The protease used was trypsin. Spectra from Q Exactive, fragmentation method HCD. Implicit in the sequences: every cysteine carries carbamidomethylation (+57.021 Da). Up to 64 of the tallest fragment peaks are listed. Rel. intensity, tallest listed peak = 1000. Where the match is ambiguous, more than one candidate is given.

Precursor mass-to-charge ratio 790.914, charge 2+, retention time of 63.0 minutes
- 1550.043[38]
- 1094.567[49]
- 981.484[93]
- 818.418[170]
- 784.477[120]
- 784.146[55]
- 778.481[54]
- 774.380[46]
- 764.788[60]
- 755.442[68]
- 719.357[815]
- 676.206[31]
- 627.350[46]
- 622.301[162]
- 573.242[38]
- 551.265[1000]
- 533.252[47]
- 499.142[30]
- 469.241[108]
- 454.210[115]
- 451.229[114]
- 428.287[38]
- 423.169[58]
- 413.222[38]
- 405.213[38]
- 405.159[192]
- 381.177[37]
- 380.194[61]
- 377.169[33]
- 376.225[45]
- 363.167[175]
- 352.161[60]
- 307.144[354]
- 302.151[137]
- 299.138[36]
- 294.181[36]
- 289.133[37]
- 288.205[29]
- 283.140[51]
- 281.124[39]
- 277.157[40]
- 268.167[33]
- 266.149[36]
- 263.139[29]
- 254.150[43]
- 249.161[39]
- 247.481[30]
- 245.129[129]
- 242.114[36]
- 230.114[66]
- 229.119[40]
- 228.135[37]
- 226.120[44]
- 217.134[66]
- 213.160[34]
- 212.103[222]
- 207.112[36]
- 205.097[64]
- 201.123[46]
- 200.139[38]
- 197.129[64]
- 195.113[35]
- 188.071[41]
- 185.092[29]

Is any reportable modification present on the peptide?
No, none to report.

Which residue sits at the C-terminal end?
Lysine (K)

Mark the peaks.
  307.144 y2
  454.210 y3
  551.265 y4
  622.301 y5
  719.357 y6
  818.418 y7
  981.484 y8
  1094.567 y9
  230.114 b3
  289.133 y2-H2O
  533.252 y4-H2O
  212.103 b3-H2O
  283.140 b4-H2O
  469.241 b6-H2O
  197.129 internal VP
  213.160 internal VI
  217.134 internal PF-CO
  245.129 internal PF
  249.161 internal IY-CO
  263.139 internal YV
  266.149 internal PAP
  268.167 internal VPA
  277.157 internal IY
  376.225 internal VIY
  405.159 internal PFC

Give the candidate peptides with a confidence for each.
GATASVIYVPAPFCK, 0.99